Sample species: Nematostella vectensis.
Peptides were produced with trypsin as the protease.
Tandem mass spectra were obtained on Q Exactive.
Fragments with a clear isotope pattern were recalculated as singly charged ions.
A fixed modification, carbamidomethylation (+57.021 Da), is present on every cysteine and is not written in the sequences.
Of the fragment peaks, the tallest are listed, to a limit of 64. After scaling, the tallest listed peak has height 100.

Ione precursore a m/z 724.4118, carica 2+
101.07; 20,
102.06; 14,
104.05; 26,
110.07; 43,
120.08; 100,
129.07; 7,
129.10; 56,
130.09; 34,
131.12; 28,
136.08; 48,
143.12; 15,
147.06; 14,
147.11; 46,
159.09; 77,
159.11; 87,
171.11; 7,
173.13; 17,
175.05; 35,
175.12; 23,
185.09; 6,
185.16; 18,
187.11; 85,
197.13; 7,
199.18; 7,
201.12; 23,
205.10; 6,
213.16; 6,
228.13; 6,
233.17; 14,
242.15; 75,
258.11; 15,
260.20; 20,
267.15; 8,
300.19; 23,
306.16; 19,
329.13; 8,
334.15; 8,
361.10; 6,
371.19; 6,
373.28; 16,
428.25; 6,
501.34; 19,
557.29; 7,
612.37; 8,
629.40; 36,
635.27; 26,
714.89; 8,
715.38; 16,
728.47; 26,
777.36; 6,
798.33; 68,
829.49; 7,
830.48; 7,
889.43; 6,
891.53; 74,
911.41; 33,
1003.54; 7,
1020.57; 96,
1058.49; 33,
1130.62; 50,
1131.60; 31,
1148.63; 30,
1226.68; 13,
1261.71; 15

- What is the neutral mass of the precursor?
  1446.809 Da; that is (m/z − 1.00728) times 2.

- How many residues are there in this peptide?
  12 residues.

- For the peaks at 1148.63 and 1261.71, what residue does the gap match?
  A residue mass of 113.08, that of leucine or isoleucine (L/I), matches the observed gap of 113.08.

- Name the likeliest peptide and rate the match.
  SVLQEYVQQLLK
Confidence: 99%

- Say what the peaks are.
  147.11 is y1 | 260.20 is y2 | 373.28 is y3 | 501.34 is y4 | 629.40 is y5 | 728.47 is y6 | 891.53 is y7 | 1020.57 is y8 | 1148.63 is y9 | 1261.71 is y10 | 187.11 is b2 | 300.19 is b3 | 428.25 is b4 | 557.29 is b5 | 129.10 is y1-H2O | 130.09 is y1-NH3 | 612.37 is y5-NH3 | 1003.54 is y8-NH3 | 1130.62 is y9-H2O | 1131.60 is y9-NH3 | 159.11 is a2 | 185.16 is int. VL-CO | 213.16 is int. VL | 228.13 is int. VQ | 242.15 is int. LQ | 258.11 is int. QE | 371.19 is int. LQE | 101.07 is Imm-Q | 102.06 is Imm-E | 136.08 is Imm-Y

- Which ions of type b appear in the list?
  b2, b3, b4 and b5.

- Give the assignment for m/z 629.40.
  The ion y5 gives the peak at m/z 629.40; it corresponds to the last 5 residues (QQLLK), charge 1+.

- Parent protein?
  Phospholipid/glycerol acyltransferase domain-containing protein (NEMVEDRAFT_v1g238471, A7RI88), residues 336 to 347; number of other genes with the same peptide: 1.

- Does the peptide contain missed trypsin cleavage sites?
  It has none.